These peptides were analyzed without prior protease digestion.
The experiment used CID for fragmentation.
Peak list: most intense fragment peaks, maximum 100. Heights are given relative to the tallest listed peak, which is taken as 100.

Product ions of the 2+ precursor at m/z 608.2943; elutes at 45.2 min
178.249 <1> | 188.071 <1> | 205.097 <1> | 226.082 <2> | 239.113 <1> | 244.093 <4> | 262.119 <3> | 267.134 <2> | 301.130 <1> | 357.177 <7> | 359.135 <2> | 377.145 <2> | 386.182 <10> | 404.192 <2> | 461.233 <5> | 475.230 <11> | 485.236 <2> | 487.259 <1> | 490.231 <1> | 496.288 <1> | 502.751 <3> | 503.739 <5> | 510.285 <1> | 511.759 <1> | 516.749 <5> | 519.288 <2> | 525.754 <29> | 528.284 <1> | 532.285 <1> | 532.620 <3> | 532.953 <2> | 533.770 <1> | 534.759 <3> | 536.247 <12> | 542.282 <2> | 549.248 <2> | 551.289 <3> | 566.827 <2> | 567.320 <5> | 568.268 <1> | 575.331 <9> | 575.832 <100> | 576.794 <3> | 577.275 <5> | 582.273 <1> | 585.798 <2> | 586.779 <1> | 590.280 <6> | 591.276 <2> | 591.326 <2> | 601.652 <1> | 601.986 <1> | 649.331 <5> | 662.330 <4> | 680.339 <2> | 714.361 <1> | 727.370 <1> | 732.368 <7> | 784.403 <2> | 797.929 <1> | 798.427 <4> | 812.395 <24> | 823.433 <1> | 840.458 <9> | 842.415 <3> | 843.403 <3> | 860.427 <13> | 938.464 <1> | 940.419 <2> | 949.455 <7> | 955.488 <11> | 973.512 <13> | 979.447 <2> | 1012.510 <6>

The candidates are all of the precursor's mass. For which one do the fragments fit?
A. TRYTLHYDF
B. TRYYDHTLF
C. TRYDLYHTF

The peptide is TRYDLYHTF (C). A count of matched b and y ions gives 1 for A, 1 for B and 9 for C.

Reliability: 99%
Ions assigned:
525.754: b8(2+)
812.395: b6
536.247: b4
475.230: b7(2+)
386.182: y3-18
949.455: b7
516.749: b8-18(2+)
649.331: b5
662.330: y5-18
940.419: y7-18
680.339: y5
267.134: y2
549.248: y4-18
784.403: a6
404.192: y3